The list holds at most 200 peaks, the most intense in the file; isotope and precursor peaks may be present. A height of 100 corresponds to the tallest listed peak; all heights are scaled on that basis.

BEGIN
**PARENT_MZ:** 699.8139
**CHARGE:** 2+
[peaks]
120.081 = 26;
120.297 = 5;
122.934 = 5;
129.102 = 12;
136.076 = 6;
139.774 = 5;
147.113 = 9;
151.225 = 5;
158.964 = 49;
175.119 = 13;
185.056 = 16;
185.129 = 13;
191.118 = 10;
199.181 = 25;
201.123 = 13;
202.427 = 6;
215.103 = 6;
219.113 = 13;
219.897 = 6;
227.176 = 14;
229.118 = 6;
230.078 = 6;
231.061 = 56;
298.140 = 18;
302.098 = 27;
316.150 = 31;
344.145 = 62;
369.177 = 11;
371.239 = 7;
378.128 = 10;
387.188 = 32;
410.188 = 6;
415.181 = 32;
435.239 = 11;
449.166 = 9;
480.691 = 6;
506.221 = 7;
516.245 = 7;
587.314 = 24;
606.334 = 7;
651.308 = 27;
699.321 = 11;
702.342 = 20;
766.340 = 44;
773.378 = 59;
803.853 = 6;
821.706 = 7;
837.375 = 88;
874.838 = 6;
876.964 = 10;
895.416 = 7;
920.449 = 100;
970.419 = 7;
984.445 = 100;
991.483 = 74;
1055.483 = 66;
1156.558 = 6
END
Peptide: N[+0.9840]DIAFADTDM[+15.9949]LR
How sure: confident
Modifications: deamidation on N1 and oxidation on M10; Theoretical neutral mass: 1397.6133 Da; Precursor error: -0.0 ppm; Matched intensity: 73%; From protein: Uncharacterized protein (NVIE_005910, A0A060HGU1); Protein positions: 402-413; Protein's organism: Nitrososphaera viennensis; Measured neutral mass: 1397.613 Da; Order not fixed by the main ion series: N1-D2, T8-D9, M10-L11
Peak annotations: 120.081 is Imm-F | 175.119 is y1 | 185.129 is internal IA | 191.118 is internal AF-CO | 201.123 is internal DI-CO | 219.113 is internal AF | 229.118 is internal DI | 231.061 is b2 | 316.150 is a3 | 344.145 is b3 | 371.239 is y3-CH4SO | 387.188 is a4 | 410.188 is y7-H2O 2+ | 415.181 is b4 | 435.239 is y3 | 587.314 is y5-CH4SO | 651.308 is y5 | 702.342 is y6-CH4SO | 766.340 is y6 | 773.378 is y7-CH4SO | 837.375 is y7 | 920.449 is y8-CH4SO | 984.445 is y8 | 991.483 is y9-CH4SO | 1055.483 is y9

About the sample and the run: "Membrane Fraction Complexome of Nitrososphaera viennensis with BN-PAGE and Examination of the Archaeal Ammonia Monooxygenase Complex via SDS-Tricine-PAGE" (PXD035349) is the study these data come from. Sample: Nitrososphaera viennensis EN76. For digestion, trypsin was used. Mass spectrometer used: Q Exactive HF. Charge deconvolution was applied to those fragments whose charge was readable.